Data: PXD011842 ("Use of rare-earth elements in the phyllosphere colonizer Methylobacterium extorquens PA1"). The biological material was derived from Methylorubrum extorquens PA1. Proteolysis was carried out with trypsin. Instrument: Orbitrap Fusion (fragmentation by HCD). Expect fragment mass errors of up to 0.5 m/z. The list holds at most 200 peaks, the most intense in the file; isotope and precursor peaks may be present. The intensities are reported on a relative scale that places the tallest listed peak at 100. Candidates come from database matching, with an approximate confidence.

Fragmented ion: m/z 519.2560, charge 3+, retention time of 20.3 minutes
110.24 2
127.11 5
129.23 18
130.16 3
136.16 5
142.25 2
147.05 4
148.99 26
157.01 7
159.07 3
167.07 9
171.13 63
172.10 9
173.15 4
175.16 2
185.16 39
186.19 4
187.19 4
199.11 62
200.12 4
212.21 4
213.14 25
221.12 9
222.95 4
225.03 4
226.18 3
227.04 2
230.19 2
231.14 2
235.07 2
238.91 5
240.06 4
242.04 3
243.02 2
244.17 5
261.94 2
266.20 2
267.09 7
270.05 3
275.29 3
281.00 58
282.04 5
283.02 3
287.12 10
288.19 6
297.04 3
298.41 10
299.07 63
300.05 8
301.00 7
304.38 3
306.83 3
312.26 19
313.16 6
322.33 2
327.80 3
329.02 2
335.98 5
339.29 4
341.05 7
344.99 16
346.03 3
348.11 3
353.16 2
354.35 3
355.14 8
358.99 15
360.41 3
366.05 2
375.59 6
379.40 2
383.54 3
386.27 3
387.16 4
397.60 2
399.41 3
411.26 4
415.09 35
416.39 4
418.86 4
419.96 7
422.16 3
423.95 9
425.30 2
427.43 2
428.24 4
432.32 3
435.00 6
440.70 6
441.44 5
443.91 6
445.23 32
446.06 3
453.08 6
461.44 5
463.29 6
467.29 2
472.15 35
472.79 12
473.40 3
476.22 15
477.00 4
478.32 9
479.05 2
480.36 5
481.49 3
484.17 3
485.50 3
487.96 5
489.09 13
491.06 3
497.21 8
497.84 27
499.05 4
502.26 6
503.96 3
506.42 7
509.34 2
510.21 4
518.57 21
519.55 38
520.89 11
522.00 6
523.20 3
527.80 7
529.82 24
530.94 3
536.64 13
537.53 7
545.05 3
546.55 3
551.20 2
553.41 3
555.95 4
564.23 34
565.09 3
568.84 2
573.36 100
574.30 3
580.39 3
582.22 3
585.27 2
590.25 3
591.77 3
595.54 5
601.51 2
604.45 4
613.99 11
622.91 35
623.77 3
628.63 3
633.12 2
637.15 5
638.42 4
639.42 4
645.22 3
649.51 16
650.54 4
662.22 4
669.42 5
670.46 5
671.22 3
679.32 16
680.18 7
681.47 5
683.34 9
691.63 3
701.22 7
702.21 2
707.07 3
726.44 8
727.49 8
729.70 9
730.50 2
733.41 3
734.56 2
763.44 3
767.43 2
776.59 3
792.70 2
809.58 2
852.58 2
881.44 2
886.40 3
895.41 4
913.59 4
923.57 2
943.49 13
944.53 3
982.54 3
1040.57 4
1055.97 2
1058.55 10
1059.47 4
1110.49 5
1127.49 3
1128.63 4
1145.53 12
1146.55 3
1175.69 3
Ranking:
* VVIVSN(deam)GC(cam)GSHPNSK	high
Mods: deamidation on N6 and carbamidomethylation on C8 | Chemical formula: C64H106N20O23S | Precursor error: +0.1 ppm | Share of listed intensity explained: 32% | Observed mass: 1554.746 Da
What each peak is:
- 129.23: y1-H2O
- 147.05: y1
- 171.13: a2
- 199.11: b2
- 312.26: b3
- 411.26: b4
- 445.23: y4
- 446.06: y4 13C
- 472.15: y9^2
- 529.82: y10^2
- 564.23: y11-H2O^2 or y5-H2O
- 573.36: y11^2
- 613.99: y12-H2O^2
- 622.91: y12^2
- 679.32: y13^2
- 726.44: y7
- 886.40: y8
- 943.49: y9
- 944.53: y9 13C
- 1058.55: y10
- 1059.47: y10 13C
- 1145.53: y11
- 1146.55: y11 13C